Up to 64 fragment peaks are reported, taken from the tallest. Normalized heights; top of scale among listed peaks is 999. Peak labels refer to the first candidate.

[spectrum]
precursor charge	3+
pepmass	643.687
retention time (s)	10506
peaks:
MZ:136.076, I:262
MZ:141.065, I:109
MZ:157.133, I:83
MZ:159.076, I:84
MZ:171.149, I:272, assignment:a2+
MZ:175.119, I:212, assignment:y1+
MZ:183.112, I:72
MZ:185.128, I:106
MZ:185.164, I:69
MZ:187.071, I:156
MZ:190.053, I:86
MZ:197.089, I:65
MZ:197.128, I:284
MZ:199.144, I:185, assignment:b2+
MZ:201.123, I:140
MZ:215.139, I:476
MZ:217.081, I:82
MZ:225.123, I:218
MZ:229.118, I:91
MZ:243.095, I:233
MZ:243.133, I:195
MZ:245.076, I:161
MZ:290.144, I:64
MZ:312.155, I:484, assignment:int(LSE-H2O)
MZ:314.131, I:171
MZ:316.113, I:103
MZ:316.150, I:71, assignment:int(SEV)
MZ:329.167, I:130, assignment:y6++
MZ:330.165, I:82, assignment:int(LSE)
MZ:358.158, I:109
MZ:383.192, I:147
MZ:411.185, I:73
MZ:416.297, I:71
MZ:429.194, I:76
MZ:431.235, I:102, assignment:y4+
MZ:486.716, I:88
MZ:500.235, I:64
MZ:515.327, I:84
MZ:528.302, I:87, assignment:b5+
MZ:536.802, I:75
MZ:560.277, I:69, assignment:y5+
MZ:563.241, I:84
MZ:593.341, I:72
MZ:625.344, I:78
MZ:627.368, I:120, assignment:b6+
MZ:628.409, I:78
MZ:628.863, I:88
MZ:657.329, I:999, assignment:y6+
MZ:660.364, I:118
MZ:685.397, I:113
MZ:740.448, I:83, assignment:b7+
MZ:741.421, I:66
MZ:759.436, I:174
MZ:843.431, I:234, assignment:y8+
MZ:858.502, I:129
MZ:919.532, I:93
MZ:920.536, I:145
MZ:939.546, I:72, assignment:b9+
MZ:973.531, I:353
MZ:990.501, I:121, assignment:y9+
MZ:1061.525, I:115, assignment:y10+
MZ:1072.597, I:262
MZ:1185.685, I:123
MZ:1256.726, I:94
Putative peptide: VVLSEVIQAFSVPENAAR
How sure: 99%
Other possibilities: nothing close
Molecular formula: C86H141N23O27; Calculated monoisotopic mass: 1928.0367 Da; Matched intensity: 36%; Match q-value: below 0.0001; Observed mass: 1928.039 Da
Likely interfering peptide: ELADELALVDVVEDRLK (3+, m/z 643.02): b2+ 243.13, y3+ 416.30, b4+ 429.19, y5+ 660.36, y6+ 759.44, y7+ 858.50, y8+ 973.53, y9+ 1072.60, y10+ 1185.69, y11+ 1256.73

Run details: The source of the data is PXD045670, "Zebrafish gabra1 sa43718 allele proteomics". Origin (species): Danio rerio. Experimental condition: material: whole brain homogenate. The protease here was trypsin. Instrument = Q Exactive.